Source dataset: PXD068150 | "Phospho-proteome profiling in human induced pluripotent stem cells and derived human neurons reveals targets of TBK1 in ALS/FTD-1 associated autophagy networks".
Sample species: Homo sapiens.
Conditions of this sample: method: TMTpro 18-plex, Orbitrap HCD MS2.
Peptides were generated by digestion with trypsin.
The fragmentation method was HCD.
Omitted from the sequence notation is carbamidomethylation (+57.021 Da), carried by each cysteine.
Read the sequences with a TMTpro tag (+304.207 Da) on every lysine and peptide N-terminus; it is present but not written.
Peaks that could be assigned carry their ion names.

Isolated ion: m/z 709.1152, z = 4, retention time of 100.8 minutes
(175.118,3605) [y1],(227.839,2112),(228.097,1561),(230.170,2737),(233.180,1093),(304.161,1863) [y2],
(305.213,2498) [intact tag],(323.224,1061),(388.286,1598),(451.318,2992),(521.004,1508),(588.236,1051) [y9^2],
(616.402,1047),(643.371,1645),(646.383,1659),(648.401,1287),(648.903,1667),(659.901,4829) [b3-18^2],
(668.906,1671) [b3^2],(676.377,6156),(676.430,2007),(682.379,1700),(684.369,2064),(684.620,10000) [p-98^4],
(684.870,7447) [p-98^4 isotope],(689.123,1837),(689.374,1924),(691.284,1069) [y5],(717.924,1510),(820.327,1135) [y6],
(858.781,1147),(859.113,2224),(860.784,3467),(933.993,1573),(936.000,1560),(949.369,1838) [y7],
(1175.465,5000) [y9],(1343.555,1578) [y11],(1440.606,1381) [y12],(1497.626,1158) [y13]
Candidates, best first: {"KKS[Phospho]GPPAPEEEEEEER": "high"}
Mods: phosphorylation on S3; Chemical formula: C100[13C]21H197N24[15N]6O44P; Bonds covered: 9 of 15; Protein: Sister chromatid cohesion protein PDS5 homolog B (PDS5B, Q9NTI5); Species: Homo sapiens